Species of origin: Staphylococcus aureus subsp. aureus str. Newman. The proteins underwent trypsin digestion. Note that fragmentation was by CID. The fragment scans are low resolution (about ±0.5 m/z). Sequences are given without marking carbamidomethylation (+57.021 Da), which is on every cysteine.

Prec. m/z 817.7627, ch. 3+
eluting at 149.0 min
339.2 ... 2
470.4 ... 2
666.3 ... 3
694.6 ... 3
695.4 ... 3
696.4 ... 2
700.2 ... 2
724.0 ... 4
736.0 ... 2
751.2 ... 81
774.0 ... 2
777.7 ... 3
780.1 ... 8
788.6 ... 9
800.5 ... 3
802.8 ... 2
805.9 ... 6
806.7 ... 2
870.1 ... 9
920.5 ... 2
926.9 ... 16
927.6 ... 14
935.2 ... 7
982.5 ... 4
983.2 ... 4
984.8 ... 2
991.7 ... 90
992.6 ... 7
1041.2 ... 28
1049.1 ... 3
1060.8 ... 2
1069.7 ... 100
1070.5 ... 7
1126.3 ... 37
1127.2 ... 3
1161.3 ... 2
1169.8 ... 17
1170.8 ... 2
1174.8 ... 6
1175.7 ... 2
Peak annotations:
- y11++, 666.3
- y12++, 724.0
- y13++, 788.6
- y16++, 991.7
- y17++, 1041.2
- y18++, 1069.7
- y19++, 1126.3
- y19+++, 751.2
- y20++, 1169.8
- b5+, 470.4
- y16-H2O++, 982.5
- y14++ or b15-H2O++, 870.1
- y15++ or b16-H2O++, 926.9
Best match: LSLGVENYEDIER(+10)DIIQALDK(+8)
Estimated confidence: near certain, 99%
Other contenders: nothing close
Modified residues: a heavy SILAC label on R13 and a heavy SILAC label on K21
Error: +0.1 ppm
Intensity explained: 80%
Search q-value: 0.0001
Source protein: homocysteine desulfhydrase (NWMN_0351, A0A0H3KEB2)
Location: 340-360
Taxon: Staphylococcus aureus
Observed mass: 2450.266 Da